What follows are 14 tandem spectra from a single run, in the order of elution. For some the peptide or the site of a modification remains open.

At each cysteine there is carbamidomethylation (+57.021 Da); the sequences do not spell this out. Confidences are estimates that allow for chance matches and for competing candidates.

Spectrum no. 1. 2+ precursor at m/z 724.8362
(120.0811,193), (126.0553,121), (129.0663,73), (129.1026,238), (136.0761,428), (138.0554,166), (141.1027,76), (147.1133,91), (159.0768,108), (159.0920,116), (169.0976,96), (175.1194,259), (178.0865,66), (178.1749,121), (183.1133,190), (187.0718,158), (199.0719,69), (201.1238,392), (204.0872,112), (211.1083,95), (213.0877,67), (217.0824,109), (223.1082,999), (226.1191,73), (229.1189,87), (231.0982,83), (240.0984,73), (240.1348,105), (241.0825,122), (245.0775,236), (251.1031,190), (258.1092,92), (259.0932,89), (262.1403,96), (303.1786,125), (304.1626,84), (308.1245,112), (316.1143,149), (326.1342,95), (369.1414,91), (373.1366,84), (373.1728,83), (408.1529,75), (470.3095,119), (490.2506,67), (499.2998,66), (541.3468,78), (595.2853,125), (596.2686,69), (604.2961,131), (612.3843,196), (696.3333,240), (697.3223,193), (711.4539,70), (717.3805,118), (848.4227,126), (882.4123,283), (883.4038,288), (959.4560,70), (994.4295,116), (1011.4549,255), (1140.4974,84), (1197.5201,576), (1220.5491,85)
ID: EVDEQMLNVQ[Deamidated]N[Deamidated]K - 0.85
Modified residues: deamidation on Q10 and deamidation on N11
Backbone bonds with an ion: 7 of 11
Residues the ladder does not order: E1-V2, D3-Q5, V9-Q10
Interpreted peaks: {"y1-H2O": 129.1026, "y1": 147.1133, "a2": 201.1238, "b2-H2O": 211.1083, "b2": 229.1189, "y2": 262.1403, "b3-H2O": 326.1342, "y3-H2O": 373.1728, "y4": 490.2506, "y5": 604.2961, "y6": 717.3805, "y7": 848.4227, "y8-NH3": 959.4560, "y10": 1220.5491}

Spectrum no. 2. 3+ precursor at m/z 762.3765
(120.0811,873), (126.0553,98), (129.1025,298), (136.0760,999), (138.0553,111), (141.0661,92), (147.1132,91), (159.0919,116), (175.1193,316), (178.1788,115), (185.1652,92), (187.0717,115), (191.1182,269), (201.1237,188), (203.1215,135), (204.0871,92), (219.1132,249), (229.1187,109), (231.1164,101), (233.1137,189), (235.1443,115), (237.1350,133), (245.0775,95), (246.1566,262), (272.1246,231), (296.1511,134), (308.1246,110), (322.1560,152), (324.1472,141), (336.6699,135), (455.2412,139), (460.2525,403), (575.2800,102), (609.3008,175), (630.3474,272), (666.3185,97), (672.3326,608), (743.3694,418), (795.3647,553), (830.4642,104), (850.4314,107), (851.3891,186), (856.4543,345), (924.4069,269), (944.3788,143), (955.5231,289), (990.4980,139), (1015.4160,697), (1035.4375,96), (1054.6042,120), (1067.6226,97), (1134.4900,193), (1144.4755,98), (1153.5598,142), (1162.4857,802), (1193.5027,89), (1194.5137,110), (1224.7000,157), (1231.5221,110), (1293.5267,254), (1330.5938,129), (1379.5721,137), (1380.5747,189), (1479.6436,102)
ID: SGYQ[Deamidated]Q[Deamidated]AASEHGLVVIAPDTSPR - 0.80
Interpreted peaks: {"immonium Y": 136.0760, "y1": 175.1193, "int Q[Deamidated]AA": 272.1246, "b3": 308.1246, "y6 2+": 336.6699, "y4": 460.2525, "y5": 575.2800, "y6": 672.3326, "y7": 743.3694, "y8": 856.4543, "y9": 955.5231, "y12": 1224.7000, "b12": 1231.5221, "b13": 1330.5938}

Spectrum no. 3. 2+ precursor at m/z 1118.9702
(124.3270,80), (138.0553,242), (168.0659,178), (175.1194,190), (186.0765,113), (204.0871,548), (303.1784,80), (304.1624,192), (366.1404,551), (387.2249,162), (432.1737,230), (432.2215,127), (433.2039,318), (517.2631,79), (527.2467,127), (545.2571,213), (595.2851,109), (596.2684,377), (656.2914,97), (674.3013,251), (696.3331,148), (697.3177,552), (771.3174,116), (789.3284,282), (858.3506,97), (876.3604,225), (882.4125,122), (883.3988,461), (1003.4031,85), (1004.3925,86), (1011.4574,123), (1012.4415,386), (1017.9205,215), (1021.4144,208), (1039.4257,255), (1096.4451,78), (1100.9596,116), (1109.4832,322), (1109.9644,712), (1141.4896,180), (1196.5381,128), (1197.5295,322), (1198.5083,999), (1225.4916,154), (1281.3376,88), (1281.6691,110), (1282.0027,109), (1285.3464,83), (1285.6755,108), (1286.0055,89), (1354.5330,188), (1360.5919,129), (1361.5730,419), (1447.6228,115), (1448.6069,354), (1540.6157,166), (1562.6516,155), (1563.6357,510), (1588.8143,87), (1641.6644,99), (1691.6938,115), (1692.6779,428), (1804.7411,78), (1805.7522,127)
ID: TTNDLEDSYGQ[Deamidated]EWTYEQ[Deamidated]R - 0.99
Modified residues: deamidation on Q11 and deamidation on Q17
Backbone bonds with an ion: 15 of 17
Organism: Mus musculus
Residues the ladder does not order: N3-D4
Interpreted peaks: {"y1": 175.1194, "y2": 304.1624, "b4": 432.1737, "y3": 433.2039, "a5": 517.2631, "b5-H2O": 527.2467, "b5": 545.2571, "y4": 596.2684, "b6-H2O": 656.2914, "b6": 674.3013, "y5": 697.3177, "b7-H2O": 771.3174, "b7": 789.3284, "b8-H2O": 858.3506, "b8": 876.3604, "y6": 883.3988, "y7": 1012.4415, "y16 2+": 1017.9205, "b9-H2O": 1021.4144, "b9": 1039.4257, "b10": 1096.4451, "p-H2O 2+": 1109.9644, "y8": 1141.4896, "y9": 1198.5083, "b11": 1225.4916, "b12": 1354.5330, "y10": 1361.5730, "y11": 1448.6069, "b13": 1540.6157, "y12": 1563.6357, "b14": 1641.6644, "y13": 1692.6779, "b15": 1804.7411, "y14": 1805.7522}

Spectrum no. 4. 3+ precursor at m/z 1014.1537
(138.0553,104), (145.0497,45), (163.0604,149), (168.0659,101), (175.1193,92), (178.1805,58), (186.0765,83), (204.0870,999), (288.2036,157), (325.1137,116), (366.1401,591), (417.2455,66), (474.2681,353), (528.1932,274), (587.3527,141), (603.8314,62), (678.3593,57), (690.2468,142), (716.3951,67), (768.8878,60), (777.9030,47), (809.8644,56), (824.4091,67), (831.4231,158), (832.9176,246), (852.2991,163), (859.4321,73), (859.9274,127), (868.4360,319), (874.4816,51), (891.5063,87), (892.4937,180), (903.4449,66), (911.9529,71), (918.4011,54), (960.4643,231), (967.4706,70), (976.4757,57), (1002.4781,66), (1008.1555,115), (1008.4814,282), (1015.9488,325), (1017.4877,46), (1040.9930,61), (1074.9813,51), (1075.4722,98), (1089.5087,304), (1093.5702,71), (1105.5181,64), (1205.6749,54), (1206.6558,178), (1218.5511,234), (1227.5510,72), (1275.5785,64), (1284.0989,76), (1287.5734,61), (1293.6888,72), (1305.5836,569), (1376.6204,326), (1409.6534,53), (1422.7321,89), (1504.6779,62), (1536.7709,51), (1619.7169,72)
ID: AVQHLQ[Deamidated]TISNLSENQASEEEDELGELR - 0.55; AVQ[Deamidated]HLQTISNLSENQASEEEDELGELR - 0.35
Organism: Mus musculus
Interpreted peaks (first sequence): {"y1": 175.1193, "y2": 288.2036, "y3": 417.2455, "y4": 474.2681, "y5": 587.3527, "b11 2+": 603.8314, "b6": 678.3593, "y6": 716.3951, "b14 2+": 768.8878, "y14 2+": 809.8644, "b15-NH3 2+": 824.4091, "y7": 831.4231, "b15 2+": 832.9176, "b16-H2O 2+": 859.4321, "b16-NH3 2+": 859.9274, "b16 2+": 868.4360, "b8-H2O": 874.4816, "b8": 892.4937, "b17-NH3 2+": 903.4449, "b17 2+": 911.9529, "y8": 960.4643, "b18-H2O 2+": 967.4706, "b18 2+": 976.4757, "p-H2O 3+": 1008.1555, "p-NH3 3+": 1008.4814, "b19 2+": 1040.9930, "y19 2+": 1074.9813, "y9": 1089.5087, "b10": 1093.5702, "b20 2+": 1105.5181, "b11": 1206.6558, "y10": 1218.5511, "b22 2+": 1227.5510, "b23-NH3 2+": 1275.5785, "b23 2+": 1284.0989, "y11-H2O": 1287.5734, "b12": 1293.6888, "y11": 1305.5836, "y12": 1376.6204, "b13": 1422.7321, "y13": 1504.6779, "b14": 1536.7709}

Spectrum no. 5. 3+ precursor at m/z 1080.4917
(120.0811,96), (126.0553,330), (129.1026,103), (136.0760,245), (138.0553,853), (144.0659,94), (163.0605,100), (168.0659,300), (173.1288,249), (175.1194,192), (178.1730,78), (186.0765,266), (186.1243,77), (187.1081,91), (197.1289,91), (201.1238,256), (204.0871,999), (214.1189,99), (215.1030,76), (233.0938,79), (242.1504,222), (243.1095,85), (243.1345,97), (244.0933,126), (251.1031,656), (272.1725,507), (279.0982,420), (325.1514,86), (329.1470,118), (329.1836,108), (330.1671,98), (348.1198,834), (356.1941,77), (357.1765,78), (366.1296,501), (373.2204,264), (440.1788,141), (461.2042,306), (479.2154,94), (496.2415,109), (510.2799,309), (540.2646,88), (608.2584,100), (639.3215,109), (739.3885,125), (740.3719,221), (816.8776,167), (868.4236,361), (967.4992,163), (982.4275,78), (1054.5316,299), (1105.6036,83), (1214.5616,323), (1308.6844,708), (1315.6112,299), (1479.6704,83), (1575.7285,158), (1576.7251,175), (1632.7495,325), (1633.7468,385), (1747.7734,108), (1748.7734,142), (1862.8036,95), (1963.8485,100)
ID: DYSLQ[Deamidated]IQNVDVTDDGPYTCSVQTQ[Deamidated]HTPR - 0.85; DYSLQ[Deamidated]IQNVDVTDDGPYTCSVQ[Deamidated]TQHTPR - 0.05
Modified residues: deamidation on Q5 and deamidation on Q24
Backbone bonds with an ion: 20 of 27
Residues the ladder does not order: D1-Y2, I6-V11, P16-Y17
Interpreted peaks (first sequence): {"immonium Y": 136.0760, "int SL-CO": 173.1288, "y1": 175.1194, "int NV-CO": 186.1243, "int SV": 187.1081, "int SL": 201.1238, "int NV": 214.1189, "int VD": 215.1030, "int IQ": 242.1504, "int QN": 243.1095, "int LQ[Deamidated]": 243.1345, "a2": 251.1031, "y2": 272.1725, "b2": 279.0982, "int NVD": 329.1470, "int VQT": 329.1836, "int SLQ[Deamidated]": 330.1671, "b3-H2O": 348.1198, "y3-NH3": 356.1941, "b3": 366.1296, "y3": 373.2204, "b4-H2O": 461.2042, "b4": 479.2154, "y4": 510.2799, "b5": 608.2584, "y5": 639.3215, "y6": 740.3719, "y14 2+": 816.8776, "y7": 868.4236, "y8": 967.4992, "y17 2+": 982.4275, "y9": 1054.5316, "y10": 1214.5616, "y11": 1315.6112, "y13": 1575.7285, "y13 isotope": 1576.7251, "y14": 1632.7495, "y14 isotope": 1633.7468, "y15": 1747.7734, "y15 isotope": 1748.7734, "y16": 1862.8036, "y17": 1963.8485}

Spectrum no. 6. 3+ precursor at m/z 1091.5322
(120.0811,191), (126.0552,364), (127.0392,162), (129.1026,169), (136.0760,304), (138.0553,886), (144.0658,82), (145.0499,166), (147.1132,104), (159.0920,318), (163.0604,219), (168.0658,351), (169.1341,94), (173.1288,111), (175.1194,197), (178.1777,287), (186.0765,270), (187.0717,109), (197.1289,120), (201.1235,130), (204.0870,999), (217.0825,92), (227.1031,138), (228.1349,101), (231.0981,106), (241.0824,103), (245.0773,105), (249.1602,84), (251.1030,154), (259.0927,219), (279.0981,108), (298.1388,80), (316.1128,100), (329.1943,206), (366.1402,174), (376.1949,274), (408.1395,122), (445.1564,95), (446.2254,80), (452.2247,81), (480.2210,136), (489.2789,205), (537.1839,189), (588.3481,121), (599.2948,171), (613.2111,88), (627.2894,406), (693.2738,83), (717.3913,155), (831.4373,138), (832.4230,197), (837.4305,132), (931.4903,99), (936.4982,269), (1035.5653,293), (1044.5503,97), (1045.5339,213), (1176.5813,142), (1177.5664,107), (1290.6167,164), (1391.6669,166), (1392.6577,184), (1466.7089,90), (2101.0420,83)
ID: LNDHFPLVVWQ[Deamidated]TGSGTQTNMNVN[Deamidated]EVISNR - 0.45; LNDHFPLVVWQTGSGTQ[Deamidated]TNMNVN[Deamidated]EVISNR - 0.30; LNDHFPLVVWQTGSGTQTNMNVN[Deamidated]EVISNR picked at isotope +1 - 0.20
Interpreted peaks (first sequence): {"immonium F": 120.0811, "immonium W": 159.0920, "y1": 175.1194, "b2": 228.1349, "y3": 376.1949, "a4": 452.2247, "b4": 480.2210, "y4": 489.2789, "y5": 588.3481, "a5": 599.2948, "b5": 627.2894, "y6": 717.3913, "y7": 832.4230, "b7": 837.4305, "y8": 931.4903, "b8": 936.4982, "b9": 1035.5653, "y9": 1045.5339, "y10": 1176.5813, "y11": 1290.6167, "y12": 1391.6669, "b25 2+": 1392.6577}

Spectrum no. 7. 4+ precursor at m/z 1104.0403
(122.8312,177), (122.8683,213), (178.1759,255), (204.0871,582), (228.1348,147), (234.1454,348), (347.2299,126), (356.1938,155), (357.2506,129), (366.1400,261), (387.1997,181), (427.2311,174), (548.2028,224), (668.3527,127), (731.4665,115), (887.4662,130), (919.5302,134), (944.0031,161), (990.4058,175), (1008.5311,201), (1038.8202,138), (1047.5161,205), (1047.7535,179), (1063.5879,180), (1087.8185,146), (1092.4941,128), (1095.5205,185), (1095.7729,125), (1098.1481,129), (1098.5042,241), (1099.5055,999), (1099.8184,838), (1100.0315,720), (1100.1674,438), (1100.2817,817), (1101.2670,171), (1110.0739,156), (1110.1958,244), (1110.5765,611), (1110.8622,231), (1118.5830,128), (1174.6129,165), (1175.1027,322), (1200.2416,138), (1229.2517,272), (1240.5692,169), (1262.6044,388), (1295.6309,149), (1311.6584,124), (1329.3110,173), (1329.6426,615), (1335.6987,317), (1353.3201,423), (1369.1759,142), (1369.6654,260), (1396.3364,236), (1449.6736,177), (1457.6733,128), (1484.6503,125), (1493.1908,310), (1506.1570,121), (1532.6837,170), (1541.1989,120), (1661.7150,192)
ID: no confident match

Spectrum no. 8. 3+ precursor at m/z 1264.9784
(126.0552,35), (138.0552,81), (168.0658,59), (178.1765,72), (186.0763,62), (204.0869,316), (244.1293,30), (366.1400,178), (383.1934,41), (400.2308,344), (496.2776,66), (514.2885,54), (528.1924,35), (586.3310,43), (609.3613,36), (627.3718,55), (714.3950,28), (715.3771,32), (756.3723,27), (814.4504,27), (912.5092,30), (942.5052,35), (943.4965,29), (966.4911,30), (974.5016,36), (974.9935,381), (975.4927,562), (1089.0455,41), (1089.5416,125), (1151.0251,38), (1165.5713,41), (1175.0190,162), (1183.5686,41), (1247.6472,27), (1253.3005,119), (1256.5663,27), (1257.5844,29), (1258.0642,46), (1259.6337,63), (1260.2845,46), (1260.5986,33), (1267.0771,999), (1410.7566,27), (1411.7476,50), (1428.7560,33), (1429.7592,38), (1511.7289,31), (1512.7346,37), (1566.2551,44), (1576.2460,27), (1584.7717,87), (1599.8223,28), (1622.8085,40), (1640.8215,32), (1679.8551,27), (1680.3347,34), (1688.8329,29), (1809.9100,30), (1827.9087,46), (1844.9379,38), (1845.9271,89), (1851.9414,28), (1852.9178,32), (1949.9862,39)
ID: EALSIIGDINTTTVSTPMPPPVDDSWLQVQ[Deamidated]SVPAGR - 0.85
Modified residues: deamidation on Q30
Backbone bonds with an ion: 12 of 35
Residues the ladder does not order: E1-I5, G7-I9, N10-V14, S15-T16, P17-M18, P20-L27, S31-V32, P33-R36
Interpreted peaks: {"b4-H2O": 383.1934, "y4": 400.2308, "b5-H2O": 496.2776, "b5": 514.2885, "y6": 586.3310, "b6-H2O": 609.3613, "b6": 627.3718, "y7": 715.3771, "y8": 814.4504, "b9": 912.5092, "y9": 942.5052, "y18-NH3 2+": 966.4911, "y18 2+": 974.9935, "y18 2+ isotope": 975.4927, "y20 2+": 1089.0455, "b14-H2O": 1410.7566, "b14-NH3": 1411.7476, "b14": 1428.7560, "b14 isotope": 1429.7592, "b16-NH3": 1599.8223, "y15-NH3": 1640.8215, "b18-NH3": 1827.9087, "b18": 1844.9379, "y17": 1851.9414}

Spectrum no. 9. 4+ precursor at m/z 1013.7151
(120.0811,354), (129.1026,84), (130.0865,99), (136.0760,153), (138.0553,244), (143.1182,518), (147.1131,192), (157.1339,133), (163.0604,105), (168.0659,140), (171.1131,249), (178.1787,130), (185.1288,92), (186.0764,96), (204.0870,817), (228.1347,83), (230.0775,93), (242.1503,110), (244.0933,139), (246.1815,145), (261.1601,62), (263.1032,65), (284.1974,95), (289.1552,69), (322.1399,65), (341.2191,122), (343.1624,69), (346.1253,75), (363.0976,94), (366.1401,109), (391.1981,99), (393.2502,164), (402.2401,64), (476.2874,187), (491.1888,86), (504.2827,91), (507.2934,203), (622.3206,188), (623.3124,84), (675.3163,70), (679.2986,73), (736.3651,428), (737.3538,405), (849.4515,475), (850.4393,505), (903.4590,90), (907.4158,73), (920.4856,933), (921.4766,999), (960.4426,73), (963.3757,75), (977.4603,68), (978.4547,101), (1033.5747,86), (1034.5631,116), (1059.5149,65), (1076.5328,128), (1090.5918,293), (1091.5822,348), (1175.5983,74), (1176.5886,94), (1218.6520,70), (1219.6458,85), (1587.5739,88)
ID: GILGYTEDQVVSCDFN[Deamidated]SN[Deamidated]SHSSTFDAGAGIALNDNFVK - 0.50; GILGYTEDQVVSCDFN[Deamidated]SNSHSSTFDAGAGIALNDNFVK picked at isotope +1 - 0.35
Interpreted peaks (first sequence): {"immonium F": 120.0811, "y1-H2O": 129.1026, "y1-NH3": 130.0865, "immonium Y": 136.0760, "a2": 143.1182, "y1": 147.1131, "int IA-CO": 157.1339, "b2": 171.1131, "int IA": 185.1288, "int QV": 228.1347, "int ND": 230.0775, "int AGI": 242.1503, "int DQ": 244.0933, "y2": 246.1815, "int DF": 263.1032, "b3": 284.1974, "int GYT": 322.1399, "b4": 341.2191, "int DQV": 343.1624, "int TED": 346.1253, "int SCD": 363.0976, "y3": 393.2502, "a5": 476.2874, "int NDNF": 491.1888, "b5": 504.2827, "y4": 507.2934, "y5": 622.3206, "y6": 736.3651, "y7": 849.4515, "y8-NH3": 903.4590, "y8": 920.4856, "b9": 977.4603, "y9": 1033.5747, "b10": 1076.5328, "y10": 1090.5918, "b11": 1175.5983, "y12": 1218.6520, "y12 isotope": 1219.6458}

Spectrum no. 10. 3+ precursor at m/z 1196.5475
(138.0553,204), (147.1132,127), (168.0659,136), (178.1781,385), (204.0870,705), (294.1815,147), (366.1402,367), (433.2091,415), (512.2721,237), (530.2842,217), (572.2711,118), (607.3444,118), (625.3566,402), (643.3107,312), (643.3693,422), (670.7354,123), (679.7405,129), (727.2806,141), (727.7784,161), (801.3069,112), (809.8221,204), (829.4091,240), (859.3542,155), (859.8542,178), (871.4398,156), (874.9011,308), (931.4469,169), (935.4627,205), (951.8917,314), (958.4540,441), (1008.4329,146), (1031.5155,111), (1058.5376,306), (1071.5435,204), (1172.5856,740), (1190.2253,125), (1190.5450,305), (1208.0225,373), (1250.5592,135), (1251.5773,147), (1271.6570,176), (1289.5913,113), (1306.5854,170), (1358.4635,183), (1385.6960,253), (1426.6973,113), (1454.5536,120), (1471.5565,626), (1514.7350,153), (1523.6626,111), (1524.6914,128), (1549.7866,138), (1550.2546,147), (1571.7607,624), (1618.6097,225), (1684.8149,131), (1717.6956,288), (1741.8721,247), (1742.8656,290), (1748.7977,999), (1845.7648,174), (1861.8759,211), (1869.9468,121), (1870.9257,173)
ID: HDSEQDNSDN[Deamidated]NTIFVQGLGENVTIESVADYFK picked at isotope +1 - 0.90
Modified residues: deamidation on N10
Backbone bonds with an ion: 18 of 31
Residues the ladder does not order: H1-T12, S26-V27, D29-Y30
Interpreted peaks: {"y1": 147.1132, "y2": 294.1815, "y4": 572.2711, "y5": 643.3107, "b12-H2O 2+": 670.7354, "b12 2+": 679.7405, "b13-H2O 2+": 727.2806, "b13-NH3 2+": 727.7784, "b14-NH3 2+": 801.3069, "b14 2+": 809.8221, "y7": 829.4091, "b15 2+": 859.3542, "b15 2+ isotope": 859.8542, "y16 2+": 871.4398, "y17 2+": 935.4627, "b17 2+": 951.8917, "y8": 958.4540, "b18 2+": 1008.4329, "y19 2+": 1058.5376, "y9": 1071.5435, "y10": 1172.5856, "p-NH3 3+": 1190.5450, "b22 2+": 1208.0225, "y11": 1271.6570, "b24-NH3 2+": 1306.5854, "b12": 1358.4635, "y12": 1385.6960, "b13": 1471.5565, "y13": 1514.7350, "y14": 1571.7607, "b14": 1618.6097, "b15": 1717.6956, "y16": 1741.8721, "y16 isotope": 1742.8656, "b16": 1845.7648, "y17": 1869.9468}

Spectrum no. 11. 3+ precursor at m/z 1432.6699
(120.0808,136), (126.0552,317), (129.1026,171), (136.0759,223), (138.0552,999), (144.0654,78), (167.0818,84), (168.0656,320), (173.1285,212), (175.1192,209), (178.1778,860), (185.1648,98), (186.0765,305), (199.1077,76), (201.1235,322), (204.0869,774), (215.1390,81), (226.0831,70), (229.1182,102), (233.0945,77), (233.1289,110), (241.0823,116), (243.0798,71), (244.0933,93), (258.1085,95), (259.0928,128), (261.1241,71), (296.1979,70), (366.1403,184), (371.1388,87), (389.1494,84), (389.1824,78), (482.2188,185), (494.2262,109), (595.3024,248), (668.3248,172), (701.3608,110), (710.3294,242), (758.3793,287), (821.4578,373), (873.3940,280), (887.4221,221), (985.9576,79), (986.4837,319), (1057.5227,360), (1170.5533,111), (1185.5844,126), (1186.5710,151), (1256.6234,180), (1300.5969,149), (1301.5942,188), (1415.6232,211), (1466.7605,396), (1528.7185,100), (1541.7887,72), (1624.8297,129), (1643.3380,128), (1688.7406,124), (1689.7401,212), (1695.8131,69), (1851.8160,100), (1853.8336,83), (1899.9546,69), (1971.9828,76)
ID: EMQEN[Deamidated]DASMQNVVFDYLHATAFQGTPLAQAVEGPSENVR picked at isotope +1 - 0.55; EMQENDASMQNVVFDYLHATAFQ[Deamidated]GTPLAQAVEGPSENVR picked at isotope +1 - 0.25
Interpreted peaks (first sequence): {"immonium F": 120.0808, "immonium Y": 136.0759, "y1": 175.1192, "a2": 233.0945, "b2-H2O": 243.0798, "b3-H2O": 371.1388, "b3": 389.1494, "y6": 701.3608, "y7": 758.3793, "y8": 887.4221, "y9": 986.4837, "y10": 1057.5227, "y11": 1185.5844, "y12": 1256.6234, "y14": 1466.7605, "y16": 1624.8297, "y18": 1899.9546}

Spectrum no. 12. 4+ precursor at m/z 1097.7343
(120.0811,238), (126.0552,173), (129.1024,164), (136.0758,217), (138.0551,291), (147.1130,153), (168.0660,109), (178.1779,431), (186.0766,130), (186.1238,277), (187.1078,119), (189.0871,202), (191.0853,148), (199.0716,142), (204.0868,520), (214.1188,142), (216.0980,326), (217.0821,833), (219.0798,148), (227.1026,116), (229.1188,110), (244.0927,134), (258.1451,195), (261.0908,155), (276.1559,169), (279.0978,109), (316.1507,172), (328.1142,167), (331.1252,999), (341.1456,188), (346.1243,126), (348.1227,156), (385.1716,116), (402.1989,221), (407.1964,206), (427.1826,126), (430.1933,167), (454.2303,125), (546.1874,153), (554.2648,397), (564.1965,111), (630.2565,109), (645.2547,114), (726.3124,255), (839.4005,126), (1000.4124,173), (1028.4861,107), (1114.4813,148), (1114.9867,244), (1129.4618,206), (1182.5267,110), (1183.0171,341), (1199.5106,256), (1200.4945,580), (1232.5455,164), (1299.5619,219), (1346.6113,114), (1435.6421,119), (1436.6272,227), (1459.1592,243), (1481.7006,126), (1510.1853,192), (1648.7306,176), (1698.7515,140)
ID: SQN[Deamidated]VSMESEVYDTPENIVHGSGSQ[Deamidated]LFDHVAECLGDFMEK - 0.50; SQ[Deamidated]NVSMESEVYDTPENIVHGSGSQ[Deamidated]LFDHVAECLGDFMEK - 0.35
Organism: Mus musculus
Interpreted peaks (first sequence): {"immonium F": 120.0811, "y1-H2O": 129.1024, "immonium Y": 136.0758, "y1": 147.1130, "b2-NH3": 199.0716, "b2": 216.0980, "y2-H2O": 258.1451, "y2": 276.1559, "int SEV": 316.1507, "int ESE-H2O": 328.1142, "b3": 331.1252, "int PEN": 341.1456, "int ESE": 346.1243, "int SME": 348.1227, "a4": 402.1989, "y3": 407.1964, "b4": 430.1933, "int PENI": 454.2303, "y4": 554.2648, "b6-H2O": 630.2565, "y6": 726.3124, "y7": 839.4005, "y20 2+": 1114.4813, "y20 2+ isotope": 1114.9867, "y21 2+": 1183.0171, "y10": 1199.5106, "y22 2+": 1232.5455, "y12": 1435.6421, "y26 2+": 1459.1592, "y29 2+": 1648.7306}

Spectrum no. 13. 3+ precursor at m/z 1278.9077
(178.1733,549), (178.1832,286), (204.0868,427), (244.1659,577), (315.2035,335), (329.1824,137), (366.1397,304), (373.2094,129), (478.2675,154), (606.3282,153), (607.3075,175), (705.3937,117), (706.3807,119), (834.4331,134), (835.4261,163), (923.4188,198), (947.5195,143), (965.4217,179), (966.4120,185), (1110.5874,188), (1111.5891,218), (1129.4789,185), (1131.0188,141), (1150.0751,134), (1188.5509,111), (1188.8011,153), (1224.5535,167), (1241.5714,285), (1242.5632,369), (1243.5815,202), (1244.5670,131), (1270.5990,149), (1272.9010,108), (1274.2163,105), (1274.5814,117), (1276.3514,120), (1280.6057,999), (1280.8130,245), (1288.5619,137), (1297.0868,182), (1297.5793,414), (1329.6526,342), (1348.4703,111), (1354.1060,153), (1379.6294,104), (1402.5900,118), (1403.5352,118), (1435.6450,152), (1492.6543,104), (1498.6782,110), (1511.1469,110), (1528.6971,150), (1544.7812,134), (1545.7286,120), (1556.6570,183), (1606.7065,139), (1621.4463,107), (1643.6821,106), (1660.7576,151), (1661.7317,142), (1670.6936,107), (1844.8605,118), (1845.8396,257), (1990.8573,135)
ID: SIQYTDAGEYVCTASNTIGQ[Deamidated]DSQSM[Oxidation]YLEVQYAPK - 0.30; SIQYTDAGEYVCTASNTIGQDSQ[Deamidated]SM[Oxidation]YLEVQYAPK - 0.30; SIQYTDAGEYVCTASN[Deamidated]TIGQDSQSM[Oxidation]YLEVQYAPK - 0.20
Interpreted peaks (first sequence): {"y2": 244.1659, "y3": 315.2035, "b3": 329.1824, "y4": 478.2675, "y5": 606.3282, "y6": 705.3937, "y7": 834.4331, "y8": 947.5195, "b9": 965.4217, "y9": 1110.5874, "y9 isotope": 1111.5891, "y22 2+": 1224.5535, "p-H2O 3+": 1272.9010, "y24 2+": 1354.1060, "y25 2+": 1435.6450, "y27 2+": 1528.6971}

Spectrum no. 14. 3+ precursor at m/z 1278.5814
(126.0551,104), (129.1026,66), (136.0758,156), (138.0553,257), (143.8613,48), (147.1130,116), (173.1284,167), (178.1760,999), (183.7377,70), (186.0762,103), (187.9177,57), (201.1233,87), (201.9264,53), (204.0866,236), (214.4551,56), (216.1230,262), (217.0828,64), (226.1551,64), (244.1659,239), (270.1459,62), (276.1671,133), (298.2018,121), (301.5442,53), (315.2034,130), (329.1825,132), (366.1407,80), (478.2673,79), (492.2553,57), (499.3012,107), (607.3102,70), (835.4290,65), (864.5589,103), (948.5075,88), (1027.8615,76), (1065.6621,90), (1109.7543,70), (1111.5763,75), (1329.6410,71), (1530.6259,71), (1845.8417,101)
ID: SIQYTDAGEYICTASNTIGQ[Deamidated]DSQSMYLEVQ[Deamidated]YAPK - 0.30; SIQYTDAGEYICTASNTIGQDSQ[Deamidated]SMYLEVQ[Deamidated]YAPK - 0.25; SIQYTDAGEYICTASNTIGQDSQSMYLEVQ[Deamidated]YAPK picked at isotope +1 - 0.20
Interpreted peaks (first sequence): {"y1-H2O": 129.1026, "immonium Y": 136.0758, "y1": 147.1130, "a2": 173.1284, "b2": 201.1233, "y2-H2O": 226.1551, "y2": 244.1659, "y3": 315.2034, "b3": 329.1825, "y4": 478.2673, "y5": 607.3102, "y7": 835.4290, "y8": 948.5075, "y9": 1111.5763, "y11": 1329.6410, "y16": 1845.8417}

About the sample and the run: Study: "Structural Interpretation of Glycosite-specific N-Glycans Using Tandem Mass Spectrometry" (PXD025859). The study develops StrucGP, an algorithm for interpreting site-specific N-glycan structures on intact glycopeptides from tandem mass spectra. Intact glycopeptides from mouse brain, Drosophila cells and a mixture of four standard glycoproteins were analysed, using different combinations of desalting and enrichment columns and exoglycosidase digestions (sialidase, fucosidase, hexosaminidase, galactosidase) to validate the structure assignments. The sample: organism: Mus musculus; material: brain; treatment: sialidase. Proteins were subjected to digestion with trypsin. Run on Orbitrap Fusion Lumos, fragmented with HCD.